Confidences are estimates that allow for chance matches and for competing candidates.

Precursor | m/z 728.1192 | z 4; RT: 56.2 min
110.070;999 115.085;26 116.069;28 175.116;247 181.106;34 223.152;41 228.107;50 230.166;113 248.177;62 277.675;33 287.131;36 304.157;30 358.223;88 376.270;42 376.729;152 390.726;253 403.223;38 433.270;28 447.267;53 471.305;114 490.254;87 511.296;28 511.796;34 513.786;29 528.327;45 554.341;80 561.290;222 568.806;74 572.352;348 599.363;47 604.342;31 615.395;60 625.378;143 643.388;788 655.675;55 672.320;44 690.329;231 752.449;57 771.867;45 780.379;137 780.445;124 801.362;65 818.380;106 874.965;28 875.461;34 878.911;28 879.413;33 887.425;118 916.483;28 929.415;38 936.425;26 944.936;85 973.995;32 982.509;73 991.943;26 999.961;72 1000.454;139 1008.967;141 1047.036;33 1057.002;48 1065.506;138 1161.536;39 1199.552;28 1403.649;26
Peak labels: 175.12 y1 +R; 304.16 y2 +E; 403.22 y3 +V; 490.25 y4 +S; 561.29 y5 +A; 690.33 y6 +E; 818.38 y7 +Q; 1161.54 y10 +TNQ; 1403.65 y12 +EL; 780.38 y13^2 +R; 887.43 y15^2 +VN[Deamidated]; 944.94 y16^2 +D; 1008.97 y17^2 +Q; 1065.51 y18^2 +L; 358.22 b1 +[TMT6plex]-Q; 471.31 b2 +L; 572.35 b3 +T; 643.39 b4 +A; 780.45 b5 +H; 390.73 b5^2; 447.27 b6^2 +L; 511.30 b7^2 +Q; 568.81 b8^2 +D; 874.97 b13^2; 982.51 b15^2 +TN; 287.13 y2-17; 672.32 y6-18; 801.36 y7-17; 929.42 y8-17; 771.87 y13-17^2; 878.91 y15-17^2; 936.43 y16-17^2; 999.96 y17-18^2; 1000.45 y17-17^2; 1057.00 y18-17^2; 554.34 b3-18; 625.38 b4-18; 916.48 b14-18^2; 974.00 b15-17^2; 615.40 a4; 752.45 a5; 110.07 imm H; 230.17 whole tag; 511.80 b7^2 M+1; 875.46 b13^2 M+1; 879.41 y15-17^2 M+1
Suggested sequence: [TMT6plex]-QLTAHLQDVN[Deamidated]RELTNQQEASVER (secure)
Formula: C118[13C]4H202N37[15N]O44 | Calculated mass: 2908.4842 Da | Matched intensity: 88% | Backbone bonds with an ion: 19 of 22

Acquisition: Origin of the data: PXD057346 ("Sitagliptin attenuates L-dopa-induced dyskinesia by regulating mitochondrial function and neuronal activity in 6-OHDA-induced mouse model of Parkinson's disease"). Sampled organism(s): Mus musculus. Sample conditions: run type: fraction series; material: striatum; mixed conditions: vehicle + L-dopa and sitagliptin + L-dopa; fraction: fraction 09. enzyme=trypsin. Instrument and fragmentation method: Orbitrap Exploris 240, HCD.